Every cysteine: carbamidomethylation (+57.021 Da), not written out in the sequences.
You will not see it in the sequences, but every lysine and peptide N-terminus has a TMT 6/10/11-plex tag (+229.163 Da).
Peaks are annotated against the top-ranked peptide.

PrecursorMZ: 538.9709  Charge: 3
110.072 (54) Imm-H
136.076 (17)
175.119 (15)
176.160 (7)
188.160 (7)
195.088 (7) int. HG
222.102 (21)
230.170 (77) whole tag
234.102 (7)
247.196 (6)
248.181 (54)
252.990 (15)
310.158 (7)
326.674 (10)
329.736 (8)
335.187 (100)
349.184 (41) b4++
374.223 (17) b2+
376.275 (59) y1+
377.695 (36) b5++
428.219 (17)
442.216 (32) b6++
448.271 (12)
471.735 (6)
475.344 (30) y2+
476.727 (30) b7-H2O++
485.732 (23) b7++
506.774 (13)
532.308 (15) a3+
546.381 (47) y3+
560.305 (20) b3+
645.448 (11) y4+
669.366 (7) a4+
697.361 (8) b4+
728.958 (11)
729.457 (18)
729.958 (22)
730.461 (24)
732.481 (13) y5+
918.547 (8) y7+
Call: GSWHGESVAVK, probability 0.99
Modifications: only the fixed ones
Molecular formula: C67[13C]8H117N17[15N]2O20
Mass error: -1.4 ppm
Matched intensity: 57%
Bond coverage: 9 of 10
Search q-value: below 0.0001
Species: Mus musculus
Measured neutral mass: 1613.891 Da

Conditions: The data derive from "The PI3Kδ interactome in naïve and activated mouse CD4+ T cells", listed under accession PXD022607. The material is from Mus musculus. Experimental condition: material: CD4+ T cell blasts; extract: streptavidin affinity purification; mixed: p110δ-AviTag vs control pull-down, unstimulated vs TCR-stimulated. The sample was digested using trypsin. Note that the data were acquired on Q Exactive Plus with HCD fragmentation.